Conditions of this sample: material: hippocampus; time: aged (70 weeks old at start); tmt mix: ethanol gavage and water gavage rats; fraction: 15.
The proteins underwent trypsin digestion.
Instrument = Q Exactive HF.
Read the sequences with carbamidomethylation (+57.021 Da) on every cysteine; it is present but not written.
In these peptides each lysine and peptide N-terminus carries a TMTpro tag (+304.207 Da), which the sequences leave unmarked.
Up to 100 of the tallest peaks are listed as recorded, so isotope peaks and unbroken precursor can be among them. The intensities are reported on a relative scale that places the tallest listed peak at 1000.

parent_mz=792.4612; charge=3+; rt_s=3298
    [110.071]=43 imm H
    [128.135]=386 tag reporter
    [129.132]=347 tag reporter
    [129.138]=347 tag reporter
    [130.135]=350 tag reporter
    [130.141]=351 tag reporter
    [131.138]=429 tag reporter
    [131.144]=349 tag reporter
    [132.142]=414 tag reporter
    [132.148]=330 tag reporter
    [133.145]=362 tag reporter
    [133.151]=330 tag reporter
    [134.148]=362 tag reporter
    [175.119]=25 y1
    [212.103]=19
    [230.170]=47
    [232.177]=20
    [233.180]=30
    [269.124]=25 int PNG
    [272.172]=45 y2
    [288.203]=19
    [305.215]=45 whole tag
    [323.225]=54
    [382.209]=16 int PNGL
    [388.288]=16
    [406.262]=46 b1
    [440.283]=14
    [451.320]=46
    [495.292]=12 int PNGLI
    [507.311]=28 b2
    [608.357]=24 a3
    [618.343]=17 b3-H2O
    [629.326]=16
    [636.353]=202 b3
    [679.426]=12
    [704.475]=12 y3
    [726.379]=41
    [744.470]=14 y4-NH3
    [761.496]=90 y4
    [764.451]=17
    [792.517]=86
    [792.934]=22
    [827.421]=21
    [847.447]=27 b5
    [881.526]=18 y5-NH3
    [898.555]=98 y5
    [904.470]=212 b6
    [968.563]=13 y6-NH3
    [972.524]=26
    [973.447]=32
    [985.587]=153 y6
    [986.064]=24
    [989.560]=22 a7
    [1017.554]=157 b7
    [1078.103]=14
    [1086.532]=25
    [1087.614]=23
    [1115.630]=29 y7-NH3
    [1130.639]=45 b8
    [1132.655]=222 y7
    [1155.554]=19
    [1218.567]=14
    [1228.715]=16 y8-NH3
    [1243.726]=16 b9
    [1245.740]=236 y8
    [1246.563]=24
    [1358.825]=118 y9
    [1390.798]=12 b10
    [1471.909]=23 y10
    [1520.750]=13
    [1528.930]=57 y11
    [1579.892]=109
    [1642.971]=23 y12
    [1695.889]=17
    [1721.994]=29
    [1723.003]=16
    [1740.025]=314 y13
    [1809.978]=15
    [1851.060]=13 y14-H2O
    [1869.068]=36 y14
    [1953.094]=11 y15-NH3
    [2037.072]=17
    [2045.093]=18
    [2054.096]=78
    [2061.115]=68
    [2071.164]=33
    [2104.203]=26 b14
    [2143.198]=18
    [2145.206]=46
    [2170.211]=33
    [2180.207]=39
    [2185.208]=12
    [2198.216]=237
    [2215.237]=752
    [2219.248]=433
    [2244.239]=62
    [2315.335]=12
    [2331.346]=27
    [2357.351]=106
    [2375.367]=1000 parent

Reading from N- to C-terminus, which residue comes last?
Arginine, written R.

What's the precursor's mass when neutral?
With 1.00728 as the proton mass, (m/z − 1.00728) × 3 = 2374.362 Da.

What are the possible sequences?
TTEPNGLILFSHGKPR (confidence 99%)

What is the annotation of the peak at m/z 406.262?
The ion observed at m/z 406.262 is b1. It represents the first residue (T), charge 1+.